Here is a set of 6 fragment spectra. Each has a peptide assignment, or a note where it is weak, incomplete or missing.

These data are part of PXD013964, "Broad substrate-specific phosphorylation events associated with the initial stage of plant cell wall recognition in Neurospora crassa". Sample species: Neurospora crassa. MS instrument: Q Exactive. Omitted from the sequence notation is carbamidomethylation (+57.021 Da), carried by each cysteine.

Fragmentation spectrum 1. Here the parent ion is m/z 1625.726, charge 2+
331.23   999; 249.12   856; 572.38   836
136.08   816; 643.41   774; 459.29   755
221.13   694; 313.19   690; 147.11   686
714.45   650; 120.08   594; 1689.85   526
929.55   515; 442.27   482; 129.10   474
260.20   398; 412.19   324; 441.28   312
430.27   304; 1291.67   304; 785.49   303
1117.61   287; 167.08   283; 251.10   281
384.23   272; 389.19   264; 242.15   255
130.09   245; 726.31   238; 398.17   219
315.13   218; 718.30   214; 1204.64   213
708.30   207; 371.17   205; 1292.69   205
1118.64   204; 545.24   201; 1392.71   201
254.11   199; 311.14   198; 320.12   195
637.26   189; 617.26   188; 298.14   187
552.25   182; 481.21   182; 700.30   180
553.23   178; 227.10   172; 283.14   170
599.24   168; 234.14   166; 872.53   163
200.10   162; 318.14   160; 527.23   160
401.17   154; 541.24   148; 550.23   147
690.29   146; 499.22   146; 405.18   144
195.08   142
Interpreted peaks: no ion series assigned
Interpretation: no peptide assigned

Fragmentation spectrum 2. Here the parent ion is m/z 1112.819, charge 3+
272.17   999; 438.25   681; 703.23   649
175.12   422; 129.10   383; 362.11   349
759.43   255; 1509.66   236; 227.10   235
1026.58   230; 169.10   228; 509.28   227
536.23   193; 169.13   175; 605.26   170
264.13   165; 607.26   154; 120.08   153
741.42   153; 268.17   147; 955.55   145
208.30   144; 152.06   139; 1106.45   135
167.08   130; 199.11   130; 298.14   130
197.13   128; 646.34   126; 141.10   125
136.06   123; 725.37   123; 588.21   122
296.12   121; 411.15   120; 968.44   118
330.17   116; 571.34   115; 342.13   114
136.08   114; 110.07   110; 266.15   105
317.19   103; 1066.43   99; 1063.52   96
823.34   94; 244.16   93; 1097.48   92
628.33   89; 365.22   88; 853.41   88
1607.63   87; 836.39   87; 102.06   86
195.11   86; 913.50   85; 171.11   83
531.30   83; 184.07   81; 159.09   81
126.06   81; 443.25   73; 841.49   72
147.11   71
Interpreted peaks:
175.12: y(1)
272.17: y(2)
536.23: y(4)
607.26: y(5)
823.34: y(7)
1066.43: y(9)
1607.63: y(13)
159.09: b(3)^2
646.34: b(6)
759.43: b(7)
955.55: b(9)
1026.58: b(10)
438.25: y(4)-H3PO4
509.28: y(5)-H3PO4
725.37: y(7)-H3PO4
853.41: y(8)-H3PO4
968.44: y(9)-H3PO4
1097.48: y(10)-H3PO4
1509.66: y(13)-H3PO4
628.33: b(6)-H2O
741.42: b(7)-H2O
141.10: int AP-CO
169.10: int AP
169.13: int PV-CO
171.11: int VA
195.11: int PP
197.13: int PV
199.11: int PE-CO
227.10: int PE
266.15: int APP
268.17: int PVA
298.14: int EAP
330.17: int TEV
342.13: int PED
362.11: int PPS[+79.9663]
365.22: int PVAP
443.25: int TEVL
588.21: int PPS[+79.9663]PE
703.23: int PPS[+79.9663]PED
102.06: immonium E
Interpretation: STKTEVLPVAPPS[+79.9663]PEDPEWEDQSEAPS[+79.9663]PR isolated at M+1
Est. probability: 99%
Modified residues: phosphorylation on S13 and phosphorylation on S27

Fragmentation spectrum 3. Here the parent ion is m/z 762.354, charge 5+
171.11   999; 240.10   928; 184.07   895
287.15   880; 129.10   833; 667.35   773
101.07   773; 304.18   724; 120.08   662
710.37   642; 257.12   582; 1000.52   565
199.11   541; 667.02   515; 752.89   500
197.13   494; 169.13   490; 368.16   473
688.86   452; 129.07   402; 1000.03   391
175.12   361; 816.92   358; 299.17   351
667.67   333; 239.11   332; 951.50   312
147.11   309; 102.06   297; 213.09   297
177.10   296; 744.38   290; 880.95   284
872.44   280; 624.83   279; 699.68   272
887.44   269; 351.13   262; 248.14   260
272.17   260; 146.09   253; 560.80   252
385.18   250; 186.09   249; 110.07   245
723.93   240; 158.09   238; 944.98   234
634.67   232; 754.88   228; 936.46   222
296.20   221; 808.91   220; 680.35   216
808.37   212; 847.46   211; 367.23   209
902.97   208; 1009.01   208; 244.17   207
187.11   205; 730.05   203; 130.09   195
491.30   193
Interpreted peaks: no ion series assigned
Interpretation: not identified

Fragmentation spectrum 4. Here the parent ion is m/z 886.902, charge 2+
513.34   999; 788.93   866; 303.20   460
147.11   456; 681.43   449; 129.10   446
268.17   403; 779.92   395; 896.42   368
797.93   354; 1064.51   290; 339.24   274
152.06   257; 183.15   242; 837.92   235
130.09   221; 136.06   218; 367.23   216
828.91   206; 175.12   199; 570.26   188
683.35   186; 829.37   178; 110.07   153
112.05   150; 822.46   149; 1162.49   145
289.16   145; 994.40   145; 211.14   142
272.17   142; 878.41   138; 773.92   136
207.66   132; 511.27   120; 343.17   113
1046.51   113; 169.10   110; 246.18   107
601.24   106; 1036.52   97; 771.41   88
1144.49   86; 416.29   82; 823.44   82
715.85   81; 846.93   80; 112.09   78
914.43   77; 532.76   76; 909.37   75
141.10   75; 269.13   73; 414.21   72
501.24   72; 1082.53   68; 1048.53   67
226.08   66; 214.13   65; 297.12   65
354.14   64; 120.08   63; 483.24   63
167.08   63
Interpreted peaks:
147.11: y(1)
246.18: y(2)
303.20: y(3)
416.29: y(4)
513.34: y(5)
681.43: y(7)
214.13: b(2)
343.17: b(3)
414.21: b(4)
501.24: b(5)
129.10: y(1)-H2O
130.09: y(1)-NH3
570.26: b(6)-H3PO4
683.35: b(7)-H3PO4
994.40: b(10)-H3PO4
1162.49: b(12)-H3PO4
837.92: precursor-H3PO4^2
268.17: int PLG
367.23: int PLGV
112.09: immonium R-NH3
Interpretation: RGEASS[+79.9663]ISGS[+79.9663]PAPLGVK
Est. probability: 60%
Next best: RGEASS[+79.9663]IS[+79.9663]GSPAPLGVK, 15%; RGEASSIS[+79.9663]GS[+79.9663]PAPLGVK, 10%; RGEAS[+79.9663]SISGS[+79.9663]PAPLGVK, 5%
The fragments leave the site open.

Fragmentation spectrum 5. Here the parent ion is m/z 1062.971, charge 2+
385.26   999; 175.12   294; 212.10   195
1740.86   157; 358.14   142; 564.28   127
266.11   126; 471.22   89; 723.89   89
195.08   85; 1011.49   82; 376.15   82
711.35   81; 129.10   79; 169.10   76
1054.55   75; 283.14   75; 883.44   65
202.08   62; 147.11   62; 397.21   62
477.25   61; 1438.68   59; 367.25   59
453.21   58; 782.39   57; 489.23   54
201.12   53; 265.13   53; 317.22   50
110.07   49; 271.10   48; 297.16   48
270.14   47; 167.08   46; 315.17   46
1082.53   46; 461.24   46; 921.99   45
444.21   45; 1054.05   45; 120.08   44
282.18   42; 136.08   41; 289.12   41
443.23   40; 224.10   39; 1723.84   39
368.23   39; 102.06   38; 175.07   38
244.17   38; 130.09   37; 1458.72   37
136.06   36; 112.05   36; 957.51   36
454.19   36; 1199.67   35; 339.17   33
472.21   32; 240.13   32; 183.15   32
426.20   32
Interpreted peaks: no ion series assigned
Interpretation: unidentified

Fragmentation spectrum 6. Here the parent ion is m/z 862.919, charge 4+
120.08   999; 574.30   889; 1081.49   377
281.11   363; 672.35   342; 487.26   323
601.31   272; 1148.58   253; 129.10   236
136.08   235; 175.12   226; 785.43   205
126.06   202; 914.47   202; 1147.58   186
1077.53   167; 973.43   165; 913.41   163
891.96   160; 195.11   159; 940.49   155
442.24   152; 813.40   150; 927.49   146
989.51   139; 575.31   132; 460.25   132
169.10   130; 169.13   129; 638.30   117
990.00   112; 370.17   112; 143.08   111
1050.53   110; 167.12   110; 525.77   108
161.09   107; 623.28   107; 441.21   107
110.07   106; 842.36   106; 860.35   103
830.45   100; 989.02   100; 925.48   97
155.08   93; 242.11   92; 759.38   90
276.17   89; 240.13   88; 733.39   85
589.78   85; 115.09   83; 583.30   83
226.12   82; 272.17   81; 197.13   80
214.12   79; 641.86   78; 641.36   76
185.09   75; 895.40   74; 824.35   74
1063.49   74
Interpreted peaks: no ion series assigned
Interpretation: unknown